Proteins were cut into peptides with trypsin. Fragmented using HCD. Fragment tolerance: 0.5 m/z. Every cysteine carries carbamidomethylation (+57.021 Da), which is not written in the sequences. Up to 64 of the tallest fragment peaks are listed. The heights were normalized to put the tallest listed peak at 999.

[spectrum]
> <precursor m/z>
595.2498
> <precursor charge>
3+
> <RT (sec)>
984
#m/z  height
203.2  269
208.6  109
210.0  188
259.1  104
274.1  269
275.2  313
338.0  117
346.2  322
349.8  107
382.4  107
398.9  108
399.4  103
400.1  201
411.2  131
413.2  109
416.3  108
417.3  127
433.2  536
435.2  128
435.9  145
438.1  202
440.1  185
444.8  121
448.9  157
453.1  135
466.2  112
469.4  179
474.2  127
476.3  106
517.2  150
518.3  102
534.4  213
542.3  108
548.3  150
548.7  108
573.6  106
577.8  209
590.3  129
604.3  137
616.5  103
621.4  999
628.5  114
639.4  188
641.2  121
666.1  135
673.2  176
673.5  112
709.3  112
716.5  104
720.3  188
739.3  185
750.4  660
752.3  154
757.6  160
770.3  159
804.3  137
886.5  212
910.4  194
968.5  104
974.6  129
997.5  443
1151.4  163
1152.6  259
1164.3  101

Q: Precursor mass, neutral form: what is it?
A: 1782.728 Da. Working: subtract the proton mass 1.00728 from the m/z, then multiply by 3.

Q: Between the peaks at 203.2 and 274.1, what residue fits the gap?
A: Here the gap is 70.9, a match for alanine (A) with its residue mass of 71.0.

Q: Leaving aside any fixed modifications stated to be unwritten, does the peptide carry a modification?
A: No, nothing to report.

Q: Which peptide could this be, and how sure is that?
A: MAASGSQGPSCESTSNGR (99%)

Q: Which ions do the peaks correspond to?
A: 621.4 is y6+ | 750.4 is y7+ | 433.2 is y4+ | 997.5 is y9+ | 346.2 is y3+ | 203.2 is b2+ | 274.1 is b3+ | 534.4 is y5+ | 910.4 is y8+ | 517.2 is y5-NH3+ | 604.3 is y6-NH3+ | 416.3 is y4-NH3+

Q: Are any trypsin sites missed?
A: Count: 0.